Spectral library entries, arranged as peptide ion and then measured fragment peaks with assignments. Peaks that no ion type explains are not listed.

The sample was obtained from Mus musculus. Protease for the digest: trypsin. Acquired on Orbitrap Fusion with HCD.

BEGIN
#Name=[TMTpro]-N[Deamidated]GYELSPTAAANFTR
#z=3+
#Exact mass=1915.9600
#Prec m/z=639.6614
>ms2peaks
(102.055 | 93) immonium E
(120.081 | 70) immonium F
(136.076 | 179) immonium Y
(171.113 | 106) int PT-28
(175.119 | 96) y1
(181.097 | 103) int PT-18
(199.108 | 64) int PT
(252.134 | 62) int PTA-18
(270.145 | 58) int PTA
(305.215 | 63) tag ion
(420.243 | 294) b1
(477.264 | 211) b2
(537.279 | 72) y4
(608.316 | 183) y5
(612.334 | 93) a3
(679.354 | 308) y6
(741.375 | 150) a4
(750.390 | 361) y7
(769.371 | 1000) b4
(851.438 | 327) y8
(882.455 | 200) b5
(930.480 | 101) y9-18
(941.492 | 48) a6
(948.491 | 682) y9
(951.477 | 118) b6-18
(969.487 | 157) b6
(1035.523 | 150) y10
END
Reliability: almost certain

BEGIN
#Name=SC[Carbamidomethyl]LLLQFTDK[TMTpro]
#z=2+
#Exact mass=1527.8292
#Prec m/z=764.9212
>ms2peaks
(120.081 | 256) immonium F
(199.181 | 122) int LL-28
(227.176 | 114) int LL
(242.150 | 144) int LQ
(248.071 | 701) b2
(305.216 | 161) tag ion
(361.155 | 866) b3
(451.322 | 1000) y1
(474.240 | 233) b4
(566.351 | 348) y2
(667.398 | 485) y3
(814.466 | 622) y4
(925.500 | 287) y5-17
(942.523 | 288) y5
(1055.611 | 326) y6
END
Reliability: almost certain

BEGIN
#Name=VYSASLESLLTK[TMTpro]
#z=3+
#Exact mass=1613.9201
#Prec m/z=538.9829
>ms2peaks
(136.076 | 616) immonium Y
(159.077 | 40) int SA
(173.129 | 197) int SL-28
(201.124 | 142) int SL
(228.098 | 98) int SAS-18
(235.145 | 404) a2
(243.134 | 67) int LE
(246.109 | 76) int SAS
(263.140 | 112) b2
(276.688 | 68) y2^2
(305.216 | 82) tag ion
(312.156 | 79) int SLE-18
(330.167 | 68) int SLE
(332.161 | 77) b3-18
(350.171 | 45) b3
(451.322 | 708) y1
(490.232 | 38) b5-18
(534.360 | 43) y2-18
(552.370 | 1000) y2
(603.315 | 40) b6-18
(647.443 | 134) y3-18
(665.454 | 334) y3
(778.538 | 39) y4
(819.389 | 52) b8-18
(847.560 | 56) y5-18
(865.567 | 45) y5
END
Reliability: almost certain

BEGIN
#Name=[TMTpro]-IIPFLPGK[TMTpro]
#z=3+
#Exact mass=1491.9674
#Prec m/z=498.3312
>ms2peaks
(120.081 | 13) immonium F
(155.082 | 37) int PG
(217.134 | 45) int PF-28
(245.129 | 34) int PF
(303.202 | 424) y3^2
(305.216 | 126) tag ion
(358.213 | 16) int IPF
(390.305 | 161) a1
(418.300 | 701) b1
(451.321 | 169) y1
(503.390 | 51) a2
(508.343 | 627) y2
(531.384 | 1000) b2
(605.396 | 495) y3
(628.437 | 52) b3
(747.510 | 156) a4
(775.505 | 352) b4
(860.594 | 28) a5
(888.589 | 41) b5
END
Reliability: almost certain

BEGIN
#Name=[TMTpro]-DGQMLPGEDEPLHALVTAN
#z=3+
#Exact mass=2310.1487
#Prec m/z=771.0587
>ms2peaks
(104.053 | 202) immonium M
(110.072 | 228) immonium H
(145.098 | 87) int TA-28
(155.082 | 77) int PG
(173.093 | 85) int TA
(187.072 | 105) y2-17
(204.098 | 130) y2
(209.104 | 79) int HA
(399.153 | 124) int PGED
(420.243 | 104) b1
(528.195 | 118) int PGEDE
(532.326 | 66) int PLHAL
(577.329 | 126) a3
(605.323 | 1000) b3
(708.370 | 211) y7-17
(736.365 | 910) b4
(821.455 | 92) y8-17
(849.449 | 570) b5
(862.421 | 145) b13^2
(897.938 | 140) b14^2
(1376.636 | 79) b10
(1462.721 | 79) y14
(1586.769 | 93) b12
END
Reliability: almost certain